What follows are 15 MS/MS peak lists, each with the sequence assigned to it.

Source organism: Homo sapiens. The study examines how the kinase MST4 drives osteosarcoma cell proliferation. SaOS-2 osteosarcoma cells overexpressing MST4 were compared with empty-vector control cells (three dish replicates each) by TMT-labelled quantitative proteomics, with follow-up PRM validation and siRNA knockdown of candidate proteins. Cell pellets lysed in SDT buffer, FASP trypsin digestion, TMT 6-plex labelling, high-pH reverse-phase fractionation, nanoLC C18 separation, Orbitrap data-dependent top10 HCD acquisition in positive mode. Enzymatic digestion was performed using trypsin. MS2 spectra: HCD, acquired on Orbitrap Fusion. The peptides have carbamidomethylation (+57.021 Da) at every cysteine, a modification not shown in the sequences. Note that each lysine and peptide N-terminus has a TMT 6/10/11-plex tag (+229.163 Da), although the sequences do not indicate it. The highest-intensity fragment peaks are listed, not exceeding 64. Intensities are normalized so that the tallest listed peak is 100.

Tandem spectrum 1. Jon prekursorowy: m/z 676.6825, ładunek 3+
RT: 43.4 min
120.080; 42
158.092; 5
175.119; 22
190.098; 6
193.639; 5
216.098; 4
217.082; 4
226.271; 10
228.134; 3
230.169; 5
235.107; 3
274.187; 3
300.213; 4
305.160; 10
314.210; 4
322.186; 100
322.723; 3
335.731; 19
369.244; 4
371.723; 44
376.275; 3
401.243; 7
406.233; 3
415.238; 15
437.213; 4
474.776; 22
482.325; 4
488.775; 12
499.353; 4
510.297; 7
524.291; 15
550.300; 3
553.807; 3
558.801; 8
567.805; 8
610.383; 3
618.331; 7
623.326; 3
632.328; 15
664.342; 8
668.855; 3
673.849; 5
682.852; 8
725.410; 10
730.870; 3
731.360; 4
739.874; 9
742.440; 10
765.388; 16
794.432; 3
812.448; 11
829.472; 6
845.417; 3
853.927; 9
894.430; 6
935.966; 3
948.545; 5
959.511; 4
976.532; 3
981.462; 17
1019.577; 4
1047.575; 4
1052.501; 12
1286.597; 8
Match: RLQDSFASETNLDFR 99%
Explained intensity: 83%
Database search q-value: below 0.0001
Taxon: Homo sapiens
Fragment annotation: {"120.08": "imm. F", "158.09": "y1-17", "175.12": "y1", "193.64": "b1^2", "216.10": "int. TN", "217.08": "int. SE", "228.13": "int. NL", "230.17": "cleaved tag", "235.11": "int. SF", "305.16": "y2-17", "314.21": "b3^2", "322.19": "y2", "371.72": "b4^2", "406.23": "b5-18^2", "415.24": "b5^2", "437.21": "y3", "482.33": "b2-17", "488.78": "b6^2", "499.35": "b2", "524.29": "b7^2", "550.30": "y4", "558.80": "b8-18^2", "567.81": "b8^2", "610.38": "b3-17", "623.33": "b9-18^2", "632.33": "b9^2", "664.34": "y5", "673.85": "b10-18^2", "682.85": "b10^2", "725.41": "b4-17", "730.87": "b11-18^2", "731.36": "b11-17^2", "739.87": "b11^2", "742.44": "b4", "765.39": "y6", "812.45": "b5-17", "829.47": "b5", "845.42": "b13-17^2", "853.93": "b13^2", "894.43": "y7", "948.55": "a6", "959.51": "b6-17", "976.53": "b6", "981.46": "y8", "1019.58": "a7", "1047.58": "b7", "1052.50": "y9", "1286.60": "y11"}

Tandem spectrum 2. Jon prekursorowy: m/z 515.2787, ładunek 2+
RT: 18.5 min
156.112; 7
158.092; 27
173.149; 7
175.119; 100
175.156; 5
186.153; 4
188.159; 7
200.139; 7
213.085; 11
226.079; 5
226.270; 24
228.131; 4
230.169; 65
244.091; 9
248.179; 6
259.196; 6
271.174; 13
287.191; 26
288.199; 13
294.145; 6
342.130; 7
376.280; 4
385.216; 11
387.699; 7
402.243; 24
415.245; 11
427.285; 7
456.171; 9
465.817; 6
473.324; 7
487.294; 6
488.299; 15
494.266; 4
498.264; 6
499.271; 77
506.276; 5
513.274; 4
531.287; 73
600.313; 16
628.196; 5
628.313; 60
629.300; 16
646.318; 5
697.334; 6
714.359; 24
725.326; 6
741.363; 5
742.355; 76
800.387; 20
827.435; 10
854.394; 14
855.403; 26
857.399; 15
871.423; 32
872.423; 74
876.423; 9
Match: GPDENIR 95%
Explained intensity: 62%
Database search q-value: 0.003
Taxon: Homo sapiens
Fragment annotation: {"158.09": "y1-17", "175.12": "y1", "213.09": "int. PD", "230.17": "cleaved tag", "244.09": "int. EN", "259.20": "a1", "271.17": "y2-17", "287.19": "b1", "288.20": "y2", "342.13": "int. PDE", "385.22": "y3-17", "402.24": "y3", "456.17": "int. PDEN", "499.27": "b3", "506.28": "prec-18^2", "513.27": "y4-18", "531.29": "y4", "628.31": "b4", "646.32": "y5", "714.36": "a5", "725.33": "b5-17", "742.36": "b5"}

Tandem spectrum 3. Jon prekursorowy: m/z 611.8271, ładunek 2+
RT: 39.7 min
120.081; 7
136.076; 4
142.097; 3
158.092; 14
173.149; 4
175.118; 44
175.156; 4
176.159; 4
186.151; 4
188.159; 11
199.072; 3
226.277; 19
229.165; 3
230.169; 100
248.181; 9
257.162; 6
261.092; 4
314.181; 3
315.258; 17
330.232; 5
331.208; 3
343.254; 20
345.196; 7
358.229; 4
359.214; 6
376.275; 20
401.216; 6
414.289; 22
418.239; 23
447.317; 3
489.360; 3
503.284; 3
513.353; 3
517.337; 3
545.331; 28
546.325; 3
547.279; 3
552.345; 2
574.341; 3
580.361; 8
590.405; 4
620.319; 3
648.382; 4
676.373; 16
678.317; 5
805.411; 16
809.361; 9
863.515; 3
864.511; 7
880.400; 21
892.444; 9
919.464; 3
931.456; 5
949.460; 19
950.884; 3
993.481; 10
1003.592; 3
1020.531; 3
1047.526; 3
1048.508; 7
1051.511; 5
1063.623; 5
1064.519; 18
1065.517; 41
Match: LAMMESGVR 99%
Explained intensity: 60%
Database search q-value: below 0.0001
Taxon: Homo sapiens
Fragment annotation: {"158.09": "y1-17", "175.12": "y1", "230.17": "cleaved tag", "257.16": "y2-17", "314.18": "y3-17", "315.26": "a1", "331.21": "y3", "343.25": "b1", "401.22": "y4-17", "414.29": "b2", "418.24": "y4", "517.34": "a3", "545.33": "b3", "547.28": "y5", "676.37": "b4", "678.32": "y6", "805.41": "b5", "809.36": "y7", "880.40": "y8", "892.44": "b6", "931.46": "b7-18", "949.46": "b7"}

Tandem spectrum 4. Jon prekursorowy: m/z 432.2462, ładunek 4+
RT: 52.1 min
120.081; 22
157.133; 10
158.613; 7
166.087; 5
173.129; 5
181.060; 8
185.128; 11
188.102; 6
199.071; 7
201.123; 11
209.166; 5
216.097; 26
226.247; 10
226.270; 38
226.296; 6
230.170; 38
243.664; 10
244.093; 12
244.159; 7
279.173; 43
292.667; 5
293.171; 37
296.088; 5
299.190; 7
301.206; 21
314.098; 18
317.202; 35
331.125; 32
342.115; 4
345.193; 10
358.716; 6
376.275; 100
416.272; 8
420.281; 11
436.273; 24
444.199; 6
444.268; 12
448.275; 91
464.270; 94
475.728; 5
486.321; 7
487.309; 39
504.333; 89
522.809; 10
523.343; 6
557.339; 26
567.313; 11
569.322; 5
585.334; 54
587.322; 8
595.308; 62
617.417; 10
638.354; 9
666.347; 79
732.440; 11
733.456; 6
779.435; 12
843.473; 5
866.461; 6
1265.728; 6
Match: SFMALSQDIQK 99%
Explained intensity: 61%
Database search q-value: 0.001
Taxon: Homo sapiens
Fragment annotation: {"120.08": "imm. F", "157.13": "int. AL-28", "173.13": "int. LS-28", "185.13": "int. AL", "188.10": "int. SQ-28", "201.12": "int. LS", "216.10": "int. SQ", "230.17": "cleaved tag", "244.09": "int. QD", "244.16": "y2-17^2", "317.20": "b1", "331.13": "int. SQD", "376.28": "y1", "436.27": "a2", "464.27": "b2", "486.32": "y2-18", "487.31": "y2-17", "504.33": "y2", "567.31": "a3", "595.31": "b3", "617.42": "y3", "638.35": "a4", "666.35": "b4", "732.44": "y4", "779.44": "b5", "843.47": "y5-17", "866.46": "b6"}

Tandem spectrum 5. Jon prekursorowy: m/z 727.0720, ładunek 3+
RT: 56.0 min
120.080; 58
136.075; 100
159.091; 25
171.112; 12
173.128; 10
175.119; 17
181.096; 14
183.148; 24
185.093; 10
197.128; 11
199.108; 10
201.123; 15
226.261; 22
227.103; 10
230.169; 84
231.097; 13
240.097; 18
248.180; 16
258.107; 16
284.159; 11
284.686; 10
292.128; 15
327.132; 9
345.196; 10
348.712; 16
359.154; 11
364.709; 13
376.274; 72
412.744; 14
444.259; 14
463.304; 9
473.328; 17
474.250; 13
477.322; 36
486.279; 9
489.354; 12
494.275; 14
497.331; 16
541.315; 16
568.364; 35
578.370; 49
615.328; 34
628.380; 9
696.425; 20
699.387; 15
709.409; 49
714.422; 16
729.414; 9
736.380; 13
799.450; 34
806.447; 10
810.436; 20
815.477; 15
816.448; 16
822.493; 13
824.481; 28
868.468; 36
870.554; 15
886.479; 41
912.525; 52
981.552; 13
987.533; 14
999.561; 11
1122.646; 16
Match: QQEIASITEQLMTTK 99%
Explained intensity: 34%
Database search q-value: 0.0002
Taxon: Homo sapiens
Fragment annotation: {"230.17": "cleaved tag", "359.15": "int. TEQ", "376.27": "y1", "477.32": "y2", "578.37": "y3", "615.33": "b3", "709.41": "y4", "799.45": "b5", "822.49": "y5", "868.47": "b6-18", "886.48": "b6", "981.55": "b7-18", "999.56": "b7"}

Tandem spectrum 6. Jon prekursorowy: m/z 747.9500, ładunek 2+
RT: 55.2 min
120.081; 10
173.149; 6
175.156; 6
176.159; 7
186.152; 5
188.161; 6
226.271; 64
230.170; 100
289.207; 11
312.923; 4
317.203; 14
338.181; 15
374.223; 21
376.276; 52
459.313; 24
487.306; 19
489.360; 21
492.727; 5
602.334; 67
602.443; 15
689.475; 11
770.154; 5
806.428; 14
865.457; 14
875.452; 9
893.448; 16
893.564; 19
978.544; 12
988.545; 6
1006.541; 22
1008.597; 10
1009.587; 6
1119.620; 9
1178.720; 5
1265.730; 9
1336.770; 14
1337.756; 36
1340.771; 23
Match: SGIDFGSLLK 99%
Explained intensity: 69%
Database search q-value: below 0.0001
Taxon: Homo sapiens
Fragment annotation: {"120.08": "imm. F", "230.17": "cleaved tag", "289.21": "a1", "317.20": "b1", "374.22": "b2", "376.28": "y1", "459.31": "a3", "487.31": "b3", "489.36": "y2", "602.33": "b4", "602.44": "y3", "689.48": "y4", "806.43": "b6", "865.46": "a7", "875.45": "b7-18", "893.45": "b7", "893.56": "y6", "978.54": "a8", "1006.54": "b8", "1008.60": "y7", "1119.62": "b9"}

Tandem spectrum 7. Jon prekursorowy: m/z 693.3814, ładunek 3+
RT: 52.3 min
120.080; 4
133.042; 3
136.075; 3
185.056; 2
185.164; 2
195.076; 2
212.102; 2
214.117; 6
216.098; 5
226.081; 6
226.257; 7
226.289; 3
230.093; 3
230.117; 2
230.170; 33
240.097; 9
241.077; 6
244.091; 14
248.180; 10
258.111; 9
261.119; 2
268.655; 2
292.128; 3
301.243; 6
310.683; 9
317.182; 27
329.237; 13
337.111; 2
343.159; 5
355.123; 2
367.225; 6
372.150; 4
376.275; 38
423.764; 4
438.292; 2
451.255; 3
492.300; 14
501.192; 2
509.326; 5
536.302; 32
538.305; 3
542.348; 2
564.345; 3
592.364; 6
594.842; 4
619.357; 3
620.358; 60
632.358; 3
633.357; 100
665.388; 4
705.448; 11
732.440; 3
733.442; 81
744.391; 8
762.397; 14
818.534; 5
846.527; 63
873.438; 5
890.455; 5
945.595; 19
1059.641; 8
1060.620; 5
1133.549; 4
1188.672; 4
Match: VYQLLVNEQEPCK 99%
Explained intensity: 83%
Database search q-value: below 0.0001
Taxon: Homo sapiens
Fragment annotation: {"133.04": "imm. C(cam)", "136.08": "imm. Y", "214.12": "int. VN", "216.10": "int. NE-28", "226.08": "int. NE-18", "230.17": "cleaved tag", "244.09": "int. NE", "268.66": "y2^2", "292.13": "int. YQ", "301.24": "a1", "317.18": "y3^2", "329.24": "b1", "343.16": "int. VNE", "372.15": "int. NEQ", "376.28": "y1", "492.30": "b2", "501.19": "int. NEQE", "536.30": "y2", "592.36": "a3", "620.36": "b3", "633.36": "y3", "705.45": "a4", "733.44": "b4", "744.39": "y4-18", "762.40": "y4", "818.53": "a5", "846.53": "b5", "873.44": "y5-17", "890.46": "y5", "945.60": "b6", "1059.64": "b7", "1133.55": "y7", "1188.67": "b8"}

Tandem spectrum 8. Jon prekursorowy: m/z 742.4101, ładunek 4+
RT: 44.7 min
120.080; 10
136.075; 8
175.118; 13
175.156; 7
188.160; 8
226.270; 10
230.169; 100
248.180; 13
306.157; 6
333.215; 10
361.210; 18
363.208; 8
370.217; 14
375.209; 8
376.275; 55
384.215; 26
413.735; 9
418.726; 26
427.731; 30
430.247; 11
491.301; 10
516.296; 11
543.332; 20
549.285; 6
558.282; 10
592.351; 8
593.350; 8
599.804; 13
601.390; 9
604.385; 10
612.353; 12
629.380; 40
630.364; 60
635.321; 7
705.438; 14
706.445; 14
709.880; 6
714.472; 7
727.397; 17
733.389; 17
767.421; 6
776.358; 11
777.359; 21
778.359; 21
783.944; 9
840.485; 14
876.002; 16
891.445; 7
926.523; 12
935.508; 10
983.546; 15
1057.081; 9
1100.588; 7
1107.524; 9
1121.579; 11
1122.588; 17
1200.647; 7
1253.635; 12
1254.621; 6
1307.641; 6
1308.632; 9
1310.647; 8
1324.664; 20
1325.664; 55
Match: EALSHSFNTAIIPRPEGNAQLDK 99%
Explained intensity: 52%
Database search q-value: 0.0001
Taxon: Homo sapiens
Fragment annotation: {"120.08": "imm. F", "230.17": "cleaved tag", "375.21": "b5-18^2", "376.28": "y1", "384.22": "b5^2", "418.73": "b6-18^2", "427.73": "b6^2", "430.25": "b2", "491.30": "y2", "543.33": "b3", "549.29": "b8-18^2", "558.28": "b8^2", "599.80": "b9-18^2", "604.39": "y3", "612.35": "b4-18", "630.36": "b4", "635.32": "b10-18^2", "727.40": "y11^2", "767.42": "b5", "783.94": "y12^2", "840.49": "y13^2", "876.00": "y14^2", "926.52": "y15^2", "983.55": "y16^2", "1057.08": "y17^2", "1100.59": "y18^2", "1200.65": "y9"}

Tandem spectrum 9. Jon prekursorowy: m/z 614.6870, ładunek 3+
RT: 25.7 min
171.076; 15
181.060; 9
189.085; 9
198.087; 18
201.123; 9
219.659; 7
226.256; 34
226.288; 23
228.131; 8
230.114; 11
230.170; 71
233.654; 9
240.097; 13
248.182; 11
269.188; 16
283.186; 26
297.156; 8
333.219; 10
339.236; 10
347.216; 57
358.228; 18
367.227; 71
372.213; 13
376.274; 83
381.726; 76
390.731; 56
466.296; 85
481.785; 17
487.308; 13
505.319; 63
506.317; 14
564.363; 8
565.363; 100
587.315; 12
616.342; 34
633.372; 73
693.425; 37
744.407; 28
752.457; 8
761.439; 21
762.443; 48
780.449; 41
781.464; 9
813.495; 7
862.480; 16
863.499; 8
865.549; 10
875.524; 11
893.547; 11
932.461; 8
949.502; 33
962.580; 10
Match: HVVQSISTQQEK 99%
Explained intensity: 83%
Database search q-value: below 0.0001
Taxon: Homo sapiens
Fragment annotation: {"171.08": "int. ST-18", "189.09": "int. ST", "201.12": "int. SI", "228.13": "int. VQ", "230.11": "int. TQ", "230.17": "cleaved tag", "233.65": "b2^2", "283.19": "b3^2", "339.24": "a1", "347.22": "b4^2", "367.23": "b1", "372.21": "y4-18^2", "376.27": "y1", "381.73": "b5-18^2", "390.73": "b5^2", "466.30": "b2", "481.79": "b7-18^2", "487.31": "y2-18", "505.32": "y2", "565.36": "b3", "616.34": "y3-17", "633.37": "y3", "693.43": "b4", "744.41": "y4-17", "752.46": "a5", "761.44": "y4", "762.44": "b5-18", "780.45": "b5", "862.48": "y5", "865.55": "a6", "875.52": "b6-18", "893.55": "b6", "949.50": "y6"}

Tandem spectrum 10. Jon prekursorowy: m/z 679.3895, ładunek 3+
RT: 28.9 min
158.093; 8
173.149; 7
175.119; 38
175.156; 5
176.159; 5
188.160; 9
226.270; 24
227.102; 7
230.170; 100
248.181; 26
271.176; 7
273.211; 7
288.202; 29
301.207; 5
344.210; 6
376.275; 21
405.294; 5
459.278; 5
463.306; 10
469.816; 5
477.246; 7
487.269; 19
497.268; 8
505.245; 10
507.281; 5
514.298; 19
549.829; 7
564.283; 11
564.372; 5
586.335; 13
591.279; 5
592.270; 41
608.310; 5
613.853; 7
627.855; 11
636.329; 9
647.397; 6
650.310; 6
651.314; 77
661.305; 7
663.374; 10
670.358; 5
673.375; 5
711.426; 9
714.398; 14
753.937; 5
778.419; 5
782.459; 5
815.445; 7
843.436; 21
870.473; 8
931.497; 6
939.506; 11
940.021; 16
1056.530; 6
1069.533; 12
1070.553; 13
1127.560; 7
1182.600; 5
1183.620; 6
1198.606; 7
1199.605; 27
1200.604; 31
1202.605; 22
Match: LKHECGAAFTSK 90%
Explained intensity: 28%
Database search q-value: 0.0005
Fragment annotation: {"230.17": "cleaved tag", "376.28": "y1", "463.31": "y2", "627.86": "b7^2", "663.37": "b8^2", "673.38": "prec-18^3", "711.43": "y4", "778.42": "b10-18^2", "782.46": "y5", "1070.55": "y8", "1199.61": "y9", "1200.60": "y9+i"}

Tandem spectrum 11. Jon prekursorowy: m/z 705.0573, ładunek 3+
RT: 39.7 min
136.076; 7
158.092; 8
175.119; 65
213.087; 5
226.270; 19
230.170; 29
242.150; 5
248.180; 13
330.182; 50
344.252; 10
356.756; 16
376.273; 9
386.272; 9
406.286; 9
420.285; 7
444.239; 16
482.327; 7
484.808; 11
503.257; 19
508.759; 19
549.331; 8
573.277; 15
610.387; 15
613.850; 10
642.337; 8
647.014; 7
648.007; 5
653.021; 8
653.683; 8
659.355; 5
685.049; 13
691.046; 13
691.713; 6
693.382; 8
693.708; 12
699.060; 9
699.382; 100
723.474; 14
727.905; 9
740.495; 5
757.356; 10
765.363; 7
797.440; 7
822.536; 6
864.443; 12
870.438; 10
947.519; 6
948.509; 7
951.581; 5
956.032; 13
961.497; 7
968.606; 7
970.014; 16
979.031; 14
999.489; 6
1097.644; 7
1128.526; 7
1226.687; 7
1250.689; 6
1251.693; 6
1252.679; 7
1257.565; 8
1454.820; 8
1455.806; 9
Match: RIQLVEEELDRAQER 99%
Explained intensity: 70%
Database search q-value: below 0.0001
Fragment annotation: {"158.09": "y1-17", "175.12": "y1", "230.17": "cleaved tag", "242.15": "int. IQ", "330.18": "y5^2", "386.27": "b1", "420.29": "b5^2", "444.24": "y7^2", "482.33": "b2-17", "484.81": "b6^2", "503.26": "y4", "508.76": "y8^2", "549.33": "b7^2", "573.28": "y9^2", "610.39": "b3-17", "613.85": "b8^2", "642.34": "y5-17", "659.36": "y5", "699.06": "prec-18^3", "699.38": "prec-17^3", "723.47": "b4-17", "727.91": "b10^2", "740.50": "b4", "757.36": "y6-17", "797.44": "b11-17^2", "822.54": "b5-17", "864.44": "y14^2", "870.44": "y7-17", "951.58": "b6-17", "961.50": "b14-17^2", "968.61": "b6", "970.01": "b14^2", "999.49": "y8-17", "1097.64": "b7", "1128.53": "y9-17", "1226.69": "b8", "1257.57": "y10-17", "1454.82": "b10"}

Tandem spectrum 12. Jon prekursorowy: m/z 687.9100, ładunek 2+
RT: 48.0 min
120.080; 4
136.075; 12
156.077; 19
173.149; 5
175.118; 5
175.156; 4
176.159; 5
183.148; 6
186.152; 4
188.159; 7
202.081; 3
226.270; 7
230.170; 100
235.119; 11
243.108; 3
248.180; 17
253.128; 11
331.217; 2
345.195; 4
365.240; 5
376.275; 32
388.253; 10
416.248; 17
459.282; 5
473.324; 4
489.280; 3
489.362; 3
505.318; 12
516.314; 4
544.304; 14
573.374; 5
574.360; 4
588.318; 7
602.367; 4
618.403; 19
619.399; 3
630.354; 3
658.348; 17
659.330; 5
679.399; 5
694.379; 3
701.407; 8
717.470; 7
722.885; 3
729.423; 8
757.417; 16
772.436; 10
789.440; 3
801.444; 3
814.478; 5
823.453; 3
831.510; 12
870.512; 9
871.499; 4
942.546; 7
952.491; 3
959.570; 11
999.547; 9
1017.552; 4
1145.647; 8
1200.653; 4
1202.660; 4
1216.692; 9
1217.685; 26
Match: WQNVLEK 99%
Explained intensity: 52%
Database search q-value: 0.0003
Taxon: Homo sapiens
Fragment annotation: {"230.17": "cleaved tag", "376.28": "y1", "388.25": "a1", "416.25": "b1", "505.32": "y2", "516.31": "a2", "544.30": "b2", "618.40": "y3", "630.35": "a3", "658.35": "b3", "679.40": "prec-17^2", "717.47": "y4", "729.42": "a4", "757.42": "b4", "814.48": "y5-17", "831.51": "y5", "942.55": "y6-17", "959.57": "y6", "999.55": "b6"}

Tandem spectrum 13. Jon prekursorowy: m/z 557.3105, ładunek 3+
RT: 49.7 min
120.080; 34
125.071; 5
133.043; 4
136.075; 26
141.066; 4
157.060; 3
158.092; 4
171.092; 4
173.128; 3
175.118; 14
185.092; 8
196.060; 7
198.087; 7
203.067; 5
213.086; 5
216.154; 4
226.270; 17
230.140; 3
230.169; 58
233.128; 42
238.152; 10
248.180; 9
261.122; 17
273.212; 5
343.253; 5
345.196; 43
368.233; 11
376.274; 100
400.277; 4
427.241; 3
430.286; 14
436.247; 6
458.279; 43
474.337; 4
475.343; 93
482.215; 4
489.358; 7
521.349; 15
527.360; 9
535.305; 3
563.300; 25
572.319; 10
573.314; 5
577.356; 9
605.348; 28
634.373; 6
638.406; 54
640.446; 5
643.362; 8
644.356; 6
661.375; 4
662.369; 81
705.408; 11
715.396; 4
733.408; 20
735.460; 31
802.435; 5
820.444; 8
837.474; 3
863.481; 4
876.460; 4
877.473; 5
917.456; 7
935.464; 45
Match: DIFGASDPYVK 99%
Explained intensity: 77%
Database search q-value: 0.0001
Taxon: Homo sapiens
Fragment annotation: {"120.08": "imm. F", "136.08": "imm. Y", "185.09": "int. DP-28", "203.07": "int. SD", "213.09": "int. DP", "230.17": "cleaved tag", "233.13": "int. PY-28", "261.12": "int. PY", "345.20": "b1", "368.23": "y4^2", "376.27": "y1", "430.29": "a2", "458.28": "b2", "475.34": "y2", "577.36": "a3", "605.35": "b3", "634.37": "a4", "638.41": "y3", "644.36": "b4-18", "662.37": "b4", "705.41": "a5", "715.40": "b5-18", "733.41": "b5", "735.46": "y4", "802.44": "b6-18", "820.44": "b6", "917.46": "b7-18", "935.46": "b7"}

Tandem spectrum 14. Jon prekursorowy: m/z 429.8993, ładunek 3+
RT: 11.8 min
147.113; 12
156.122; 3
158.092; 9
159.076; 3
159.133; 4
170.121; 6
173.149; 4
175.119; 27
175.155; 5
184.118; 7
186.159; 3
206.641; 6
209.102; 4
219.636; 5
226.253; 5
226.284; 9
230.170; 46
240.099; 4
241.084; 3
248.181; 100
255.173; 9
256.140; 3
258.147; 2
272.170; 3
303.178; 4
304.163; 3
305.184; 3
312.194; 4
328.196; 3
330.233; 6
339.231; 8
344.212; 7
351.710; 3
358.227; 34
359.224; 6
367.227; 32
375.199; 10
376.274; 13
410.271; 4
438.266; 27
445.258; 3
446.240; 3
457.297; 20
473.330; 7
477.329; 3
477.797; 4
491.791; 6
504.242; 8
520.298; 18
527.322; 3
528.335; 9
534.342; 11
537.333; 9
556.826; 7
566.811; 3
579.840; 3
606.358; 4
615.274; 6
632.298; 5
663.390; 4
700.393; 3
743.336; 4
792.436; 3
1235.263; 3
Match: QVAQQEAER 99%
Explained intensity: 31%
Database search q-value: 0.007
Taxon: Homo sapiens
Fragment annotation: {"158.09": "y1-17", "175.12": "y1", "230.17": "cleaved tag", "304.16": "y2", "330.23": "a1", "358.23": "b1", "375.20": "y3", "457.30": "b2", "504.24": "y4", "528.34": "b3", "615.27": "y5-17", "632.30": "y5", "743.34": "y6-17"}

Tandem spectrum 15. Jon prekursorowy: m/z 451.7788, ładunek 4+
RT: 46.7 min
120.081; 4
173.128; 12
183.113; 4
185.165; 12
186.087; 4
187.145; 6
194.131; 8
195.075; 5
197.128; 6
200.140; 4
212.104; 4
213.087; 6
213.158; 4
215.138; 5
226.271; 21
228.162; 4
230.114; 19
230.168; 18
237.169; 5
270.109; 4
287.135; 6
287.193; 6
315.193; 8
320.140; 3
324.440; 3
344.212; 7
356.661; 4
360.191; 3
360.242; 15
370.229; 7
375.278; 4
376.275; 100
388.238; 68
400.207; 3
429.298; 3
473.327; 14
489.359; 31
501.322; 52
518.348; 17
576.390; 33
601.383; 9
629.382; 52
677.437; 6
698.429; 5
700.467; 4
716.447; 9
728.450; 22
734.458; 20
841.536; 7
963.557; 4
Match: GTIQVITQGTSLK 99%
Explained intensity: 79%
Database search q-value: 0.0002
Taxon: Homo sapiens
Fragment annotation: {"185.17": "int. VI-28", "186.09": "int. QG", "187.15": "int. TI-28", "197.13": "int. TI-18", "212.10": "int. TQ-18", "213.16": "int. VI", "215.14": "int. TI", "230.11": "int. TQ", "230.17": "cleaved tag", "287.14": "int. TQG", "287.19": "b1", "360.24": "a2", "370.23": "b2-18", "376.28": "y1", "388.24": "b2", "473.33": "a3", "489.36": "y2", "501.32": "b3", "576.39": "y3", "601.38": "a4", "629.38": "b4", "677.44": "y4", "716.45": "y5-18", "728.45": "b5", "734.46": "y5", "841.54": "b6", "963.56": "y7"}